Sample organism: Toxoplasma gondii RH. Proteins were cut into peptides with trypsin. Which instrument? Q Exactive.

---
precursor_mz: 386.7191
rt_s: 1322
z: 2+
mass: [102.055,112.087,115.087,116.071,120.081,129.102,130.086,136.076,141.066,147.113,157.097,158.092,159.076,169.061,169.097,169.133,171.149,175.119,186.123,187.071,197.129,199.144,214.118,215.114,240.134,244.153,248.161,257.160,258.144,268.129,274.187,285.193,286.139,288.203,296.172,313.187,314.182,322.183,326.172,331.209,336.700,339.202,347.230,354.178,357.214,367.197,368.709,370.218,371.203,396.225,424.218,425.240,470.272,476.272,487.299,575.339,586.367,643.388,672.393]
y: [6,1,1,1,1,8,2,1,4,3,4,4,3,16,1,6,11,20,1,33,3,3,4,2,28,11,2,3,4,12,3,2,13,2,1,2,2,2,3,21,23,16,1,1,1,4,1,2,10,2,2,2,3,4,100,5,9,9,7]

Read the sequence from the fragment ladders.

The precursor ion (m/z 386.7191, charge 2+) has a neutral mass of 771.424 Da.

y-ion series, C-terminus onward, starting at 19.018 (water plus a proton):
y1 175.119: +156.101 = R
y2 274.187: +99.068 = V
y3 331.209: +57.022 = G
y(n) 487.299: +156.090 = a mass that would fit R, or G + V
y(n) 586.367: +99.068 = V
y(n) 643.388: +57.021 = G
From the last y ion to the whole peptide (MH+): 129.04 = E

In the b series, reading runs from the N-terminus and begins at a proton (1.007):
b(n) 187.071: +186.064 = a mass that would fit W, or A + D, or E + G
b(n) 286.139: +99.068 = V

That gives EGV[gap 156.090]GVR; these steps do not settle the rest.

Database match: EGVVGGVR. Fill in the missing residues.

156.090: VG, 156.090 by calculation
Calculated mass 771.424 Da; observed 771.424 Da.

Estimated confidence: 0.99
Peak assignments: 487.299 is y5, 187.071 is b2, 331.209 is y3, 175.119 is y1, 169.061 is b2-H2O, 286.139 is b3, 268.129 is b3-H2O, 244.153 is y5^2+, 171.149 is internal VV-CO, 371.203 is y4-NH3, 586.367 is y6, 643.388 is y7, 129.102 is internal GV-CO, 102.055 is a1, 214.118 is internal VGG, 157.097 is internal GV, 367.197 is b4-H2O, 158.092 is y1-NH3, 258.144 is a3, 199.144 is internal VV, 159.076 is a2, 257.160 is y2-NH3, 274.187 is y2, 470.272 is y5-NH3, 314.182 is y3-NH3, 370.218 is y4-H2O, 313.187 is internal GVVG, 424.218 is b5-H2O, 112.087 is R-NH3 immonium